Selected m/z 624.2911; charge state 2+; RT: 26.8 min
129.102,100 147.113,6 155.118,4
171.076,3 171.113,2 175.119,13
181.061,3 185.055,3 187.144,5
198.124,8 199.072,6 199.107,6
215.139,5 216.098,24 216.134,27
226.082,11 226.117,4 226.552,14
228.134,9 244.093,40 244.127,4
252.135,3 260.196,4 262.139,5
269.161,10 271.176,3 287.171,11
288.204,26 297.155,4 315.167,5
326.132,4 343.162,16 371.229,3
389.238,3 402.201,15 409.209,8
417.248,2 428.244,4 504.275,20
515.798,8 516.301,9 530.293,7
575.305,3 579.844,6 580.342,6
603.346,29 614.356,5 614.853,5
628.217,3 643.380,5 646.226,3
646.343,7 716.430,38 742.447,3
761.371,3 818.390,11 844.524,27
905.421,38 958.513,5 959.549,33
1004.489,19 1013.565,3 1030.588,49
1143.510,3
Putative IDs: {"NEVSGDAADEIK": "99%"}
Mods: none
Molecular formula: C50H82N14O23
Theoretical neutral mass: 1246.5677 Da
Precursor mass error: -0.1 ppm
Intensity explained: 40%
Backbone bonds with an ion: 9 of 11
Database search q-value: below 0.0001
From protein: Protein-export membrane protein SecF (secF, H9UE73)
Protein positions: 127-138
Protein's organism: Fervidobacterium pennivorans
Stretches of unproven order: N1-E2, A8-D9
Ions assigned: 129.102 [y1-H2O]; 147.113 [y1]; 216.098 [a2]; 226.082 [b2-H2O]; 226.117 [int. VSG-H2O]; 244.093 [b2]; 244.127 [int. VSG]; 260.196 [y2]; 315.167 [a3]; 326.132 [b3-NH3]; 343.162 [b3]; 371.229 [y3-H2O]; 389.238 [y3]; 575.305 [y5]; 646.343 [y6]; 761.371 [y7]; 818.390 [y8]; 905.421 [y9]; 1004.489 [y10]

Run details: Sample source (organism): Fervidobacterium pennivorans DSM 9078. Conditions of this sample: strain: DSM 9078; genome: CP003260. The digestion used trypsin. Note that the instrument was Orbitrap Exploris 480.